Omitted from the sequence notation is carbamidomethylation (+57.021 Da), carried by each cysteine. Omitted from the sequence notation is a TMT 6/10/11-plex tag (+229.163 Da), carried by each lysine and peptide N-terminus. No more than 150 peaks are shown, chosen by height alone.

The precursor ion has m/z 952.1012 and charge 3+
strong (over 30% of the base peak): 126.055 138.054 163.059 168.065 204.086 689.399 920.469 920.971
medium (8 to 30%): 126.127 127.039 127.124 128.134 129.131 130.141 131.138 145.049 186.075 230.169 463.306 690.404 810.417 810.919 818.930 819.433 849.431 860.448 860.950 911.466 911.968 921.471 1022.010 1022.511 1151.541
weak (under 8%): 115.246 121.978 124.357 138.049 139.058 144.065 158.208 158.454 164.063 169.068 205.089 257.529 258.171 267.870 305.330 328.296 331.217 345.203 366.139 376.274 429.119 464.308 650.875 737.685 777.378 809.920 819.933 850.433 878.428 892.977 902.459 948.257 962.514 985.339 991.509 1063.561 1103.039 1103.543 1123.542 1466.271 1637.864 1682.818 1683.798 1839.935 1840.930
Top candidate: TN(HexNAc2Hex5)ETLCPESK as its M+1 isotope
Reliability: highly likely
Modifications: an N-glycan of composition HexNAc2Hex5 on N2
Intensity explained: 72%
Bond coverage: 7 of 9
Measured neutral mass: 2853.282 Da (M+1 peak)
Annotated peaks:
376.274 y1
463.306 y2
689.399 y4
345.203 y4++
849.431 y5
962.514 y6
1063.561 y7
331.217 b1
138.054 HexNAc fragment
144.065 HexNAc fragment
168.065 HexNAc-2H2O
186.075 HexNAc-H2O
204.086 HexNAc
366.139 HexHexNAc
818.930 Y0++
920.469 Y1++
1022.010 Y2++
1103.039 Y3++
1839.935 Y1
230.169 tag ion
126.127 tag reporter
127.124 tag reporter
128.134 tag reporter
129.131 tag reporter
130.141 tag reporter
131.138 tag reporter
139.058 HexNAc fragment isotope
169.068 HexNAc-2H2O isotope
205.089 HexNAc isotope
464.308 y2 isotope
690.404 y4 isotope
819.433 Y0++ isotope
819.933 Y0++ 2nd isotope
850.433 y5 isotope
920.971 Y1++ isotope
921.471 Y1++ 2nd isotope
1022.511 Y2++ isotope
1103.543 Y3++ isotope
1840.930 Y1 isotope

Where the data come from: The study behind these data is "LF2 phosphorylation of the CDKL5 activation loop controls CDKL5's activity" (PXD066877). The sample was obtained from Chlamydomonas reinhardtii. Sample conditions: method: TMT 6-plex, Q Exactive Plus. The proteins were cleaved with trypsin. Fragmentation was carried out by HCD.